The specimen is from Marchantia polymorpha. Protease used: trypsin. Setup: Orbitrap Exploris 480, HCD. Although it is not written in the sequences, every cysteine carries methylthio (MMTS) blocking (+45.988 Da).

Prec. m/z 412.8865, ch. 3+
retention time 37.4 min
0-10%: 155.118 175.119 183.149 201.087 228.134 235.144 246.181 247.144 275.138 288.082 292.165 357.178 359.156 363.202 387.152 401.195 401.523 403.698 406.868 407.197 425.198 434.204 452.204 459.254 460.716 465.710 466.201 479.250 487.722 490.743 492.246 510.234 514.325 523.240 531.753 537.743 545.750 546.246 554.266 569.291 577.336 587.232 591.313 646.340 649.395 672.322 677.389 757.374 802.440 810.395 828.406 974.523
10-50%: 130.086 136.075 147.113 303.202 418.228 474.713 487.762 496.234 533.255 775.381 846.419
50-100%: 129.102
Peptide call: VYKAEIDDGVK
P(correct): 99%
Formula: C55H89N13O19
Mass error: -1.7 ppm
Intensity explained: 74%
Bond coverage: 10 of 10
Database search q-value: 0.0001
Order taken from the database: none
Marked peaks: 129.102 (y1-18), 130.086 (y1-17), 136.075 (imm. Y), 147.113 (y1), 201.087 (internal-AE), 235.144 (a2), 246.181 (y2), 288.082 (internal-DDG), 292.165 (internal-YK), 303.202 (y3), 363.202 (internal-YKA), 387.152 (internal-DDGV), 418.228 (y4), 479.250 (y9-17(2+)), 487.722 (b9-17(2+)), 487.762 (y9(2+)), 492.246 (internal-YKAE), 496.234 (b9(2+)), 533.255 (y5), 569.291 (y10(2+)), 591.313 (b5), 646.340 (y6), 757.374 (y7-18), 775.381 (y7), 828.406 (y8-18), 846.419 (y8), 974.523 (y9)